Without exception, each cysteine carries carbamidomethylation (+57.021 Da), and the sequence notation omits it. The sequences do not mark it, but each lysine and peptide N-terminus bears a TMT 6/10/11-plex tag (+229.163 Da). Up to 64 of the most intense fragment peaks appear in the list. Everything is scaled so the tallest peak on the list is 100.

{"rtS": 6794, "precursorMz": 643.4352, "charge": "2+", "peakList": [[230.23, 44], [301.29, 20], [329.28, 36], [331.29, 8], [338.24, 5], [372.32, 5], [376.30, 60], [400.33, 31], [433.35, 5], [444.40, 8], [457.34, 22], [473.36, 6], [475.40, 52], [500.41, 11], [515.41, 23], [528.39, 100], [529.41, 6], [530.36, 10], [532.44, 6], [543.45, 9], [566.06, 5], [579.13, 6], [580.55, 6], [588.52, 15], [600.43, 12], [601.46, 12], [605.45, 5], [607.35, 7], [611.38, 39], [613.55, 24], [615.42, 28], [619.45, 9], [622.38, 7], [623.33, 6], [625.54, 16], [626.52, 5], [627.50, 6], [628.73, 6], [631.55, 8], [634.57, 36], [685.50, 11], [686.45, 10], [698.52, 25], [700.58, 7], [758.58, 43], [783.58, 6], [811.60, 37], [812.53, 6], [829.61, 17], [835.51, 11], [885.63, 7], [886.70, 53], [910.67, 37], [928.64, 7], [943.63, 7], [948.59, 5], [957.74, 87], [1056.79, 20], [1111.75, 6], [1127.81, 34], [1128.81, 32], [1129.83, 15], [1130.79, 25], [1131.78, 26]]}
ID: VAGAIGIVK
Reliability: 0.99
Modified residues: only the fixed ones; Molecular formula: C54[13C]8H110N12[15N]2O14; Error: +1.8 ppm; Bonds covered: 7 of 8; Protein match: 5'-3' DNA helicase ZGRF1 (ZGRF1, Q86YA3); Taxon: Homo sapiens; Neutral mass: 1284.856 Da; Residues the ladder does not order: I5-G6
Matched peaks:
* 301.29 = a1
* 329.28 = b1
* 372.32 = a2
* 376.30 = y1
* 400.33 = b2
* 457.34 = b3
* 475.40 = y2
* 500.41 = a4
* 528.39 = b4
* 529.41 = b4 M+1
* 588.52 = y3
* 627.50 = y4-H2O
* 634.57 = parent-H2O(2+)
* 698.52 = b6
* 758.58 = y5
* 783.58 = a7
* 811.60 = b7
* 829.61 = y6
* 886.70 = y7
* 910.67 = b8
* 957.74 = y8

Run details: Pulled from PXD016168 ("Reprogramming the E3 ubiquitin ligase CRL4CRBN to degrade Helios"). Sampled organism(s): Homo sapiens. Sample details: run type: fraction series; strain: Jurkat; material: cells; health: T-cell acute lymphoblastic leukemia cell line; time: 4 hours; tmt channels: vehicle (DMSO) x3, ALV1 1 µM, ALV2 1 µM; fraction: 19. The proteins underwent trypsin digestion. Data were collected with CID fragmentation on Orbitrap Fusion Lumos. Low-resolution MS/MS; allow 0.5 m/z on fragment masses.